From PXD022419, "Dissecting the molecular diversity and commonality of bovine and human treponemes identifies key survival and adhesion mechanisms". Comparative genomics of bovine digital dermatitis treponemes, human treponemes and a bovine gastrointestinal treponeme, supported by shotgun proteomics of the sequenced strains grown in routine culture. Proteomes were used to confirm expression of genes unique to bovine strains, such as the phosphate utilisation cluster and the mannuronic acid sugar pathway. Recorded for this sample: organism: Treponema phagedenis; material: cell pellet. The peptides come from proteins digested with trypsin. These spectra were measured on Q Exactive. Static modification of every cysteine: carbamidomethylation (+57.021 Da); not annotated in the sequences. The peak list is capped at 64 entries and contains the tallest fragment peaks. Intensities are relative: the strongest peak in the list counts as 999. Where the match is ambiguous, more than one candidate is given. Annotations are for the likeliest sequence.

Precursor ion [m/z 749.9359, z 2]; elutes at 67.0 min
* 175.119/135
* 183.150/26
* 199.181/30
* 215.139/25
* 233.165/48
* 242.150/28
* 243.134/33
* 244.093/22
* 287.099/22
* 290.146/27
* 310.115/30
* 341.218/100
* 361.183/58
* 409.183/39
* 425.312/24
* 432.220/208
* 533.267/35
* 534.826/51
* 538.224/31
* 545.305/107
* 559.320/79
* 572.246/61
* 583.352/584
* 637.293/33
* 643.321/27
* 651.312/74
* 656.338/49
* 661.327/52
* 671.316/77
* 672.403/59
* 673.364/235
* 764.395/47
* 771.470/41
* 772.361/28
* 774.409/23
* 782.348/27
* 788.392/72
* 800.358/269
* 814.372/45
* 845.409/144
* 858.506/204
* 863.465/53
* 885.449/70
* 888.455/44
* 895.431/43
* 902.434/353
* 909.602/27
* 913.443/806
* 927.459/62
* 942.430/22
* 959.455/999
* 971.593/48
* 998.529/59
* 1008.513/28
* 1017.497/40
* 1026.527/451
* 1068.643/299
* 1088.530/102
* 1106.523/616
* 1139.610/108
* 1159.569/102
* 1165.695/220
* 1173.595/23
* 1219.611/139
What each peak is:
y1 +R: 175.119
y5: 559.320
y6 +L: 672.403
y7 +V: 771.470
y8 +S: 858.506
y9 +I: 971.593
y10 +P: 1068.643
y10^2: 534.826
y11 +P: 1165.695
y11^2: 583.352
Ranked matches:
* GIYPPISVLPSLSR (0.99)
PTMs: none
Molecular formula: C70H115N17O19
Precursor error: +1.2 ppm
Matched intensity: 21%
Bond coverage: 8 of 13
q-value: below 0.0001
Measured neutral mass: 1497.857 Da
Order taken from the database: G1-Y3, P10-S13
Looks chimeric with: LEYTVIGVNVAAENLQAAESR, 3+, precursor 749.72. Ions: b2 243.134, y5 533.267, y6 661.327, y7 774.409, y8 888.455, y9 1017.497, y10 1088.530, y11 1159.569